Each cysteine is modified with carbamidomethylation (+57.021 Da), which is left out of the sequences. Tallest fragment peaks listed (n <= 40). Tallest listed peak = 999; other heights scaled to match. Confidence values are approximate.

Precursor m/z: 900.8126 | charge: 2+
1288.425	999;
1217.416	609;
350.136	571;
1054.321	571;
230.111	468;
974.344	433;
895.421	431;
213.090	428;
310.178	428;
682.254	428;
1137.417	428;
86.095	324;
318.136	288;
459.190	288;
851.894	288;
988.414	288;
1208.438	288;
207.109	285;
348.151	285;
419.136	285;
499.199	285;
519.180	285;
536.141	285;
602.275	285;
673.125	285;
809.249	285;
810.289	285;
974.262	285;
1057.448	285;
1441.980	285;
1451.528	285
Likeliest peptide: YGEY(+79.97)AYYEY(+79.97)EYK [25%] / YGEYAYY(+79.97)EY(+79.97)EYK [20%] / YGEYAY(+79.97)YEY(+79.97)EYK [10%] / YGEY(+79.97)AYYEYEY(+79.97)K [10%]
Peaks accounted for, taking the likeliest candidate: 350.136 (b3), 974.344 (y6), 310.178 (y2), 682.254 (y4), 1137.417 (y7), 1208.438 (y8), 536.141 (int. YEY(+79.97)), 809.249 (b6-18)

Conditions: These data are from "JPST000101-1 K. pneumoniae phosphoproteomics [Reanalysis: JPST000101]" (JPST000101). Material from Klebsiella pneumoniae was analysed. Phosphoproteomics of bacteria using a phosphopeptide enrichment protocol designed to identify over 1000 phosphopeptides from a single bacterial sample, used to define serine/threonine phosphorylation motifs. The sample: extract: phosphopeptide enrichment. The sample was digested using trypsin. Instrument = TripleTOF 5600.